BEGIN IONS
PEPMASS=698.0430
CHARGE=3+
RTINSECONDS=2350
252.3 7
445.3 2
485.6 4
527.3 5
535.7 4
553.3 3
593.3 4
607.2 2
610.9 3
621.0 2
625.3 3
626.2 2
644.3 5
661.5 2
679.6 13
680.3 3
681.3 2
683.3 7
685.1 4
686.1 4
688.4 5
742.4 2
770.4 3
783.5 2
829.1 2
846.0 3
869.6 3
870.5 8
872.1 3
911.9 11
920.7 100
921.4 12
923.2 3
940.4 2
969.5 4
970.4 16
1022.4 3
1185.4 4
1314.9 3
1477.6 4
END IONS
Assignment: SPSR(+6)PLPEVTDEYK(+6)NDVK(+6)
Posterior probability: 0.99
Monoisotopic mass: 2091.0982 Da
Intensity explained: 63%
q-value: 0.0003
Organism: Mus musculus
Observed mass: 2091.107 Da
Ion assignments: 252.3 y2, 535.7 b10^2, 553.3 y9-18^2, 593.3 b11^2, 644.3 b6, 870.5 b8, 911.9 b16-18^2, 920.7 b16^2, 969.5 b9, 970.4 b17^2, 1022.4 y8, 1185.4 b11, 1477.6 b13

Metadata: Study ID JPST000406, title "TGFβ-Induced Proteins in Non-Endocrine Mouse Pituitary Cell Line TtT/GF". Organism: Mus musculus. Conditions of this sample: strain: TtT/GF; material: cultured cells; silac mix: vehicle (light) and SB431542 TGFβ receptor I inhibitor (heavy); fraction: fraction 5. Digestion protease: trypsin. Instrument of acquisition: LTQ Orbitrap. Fragments were measured at unit resolution, so match them within 0.5 m/z.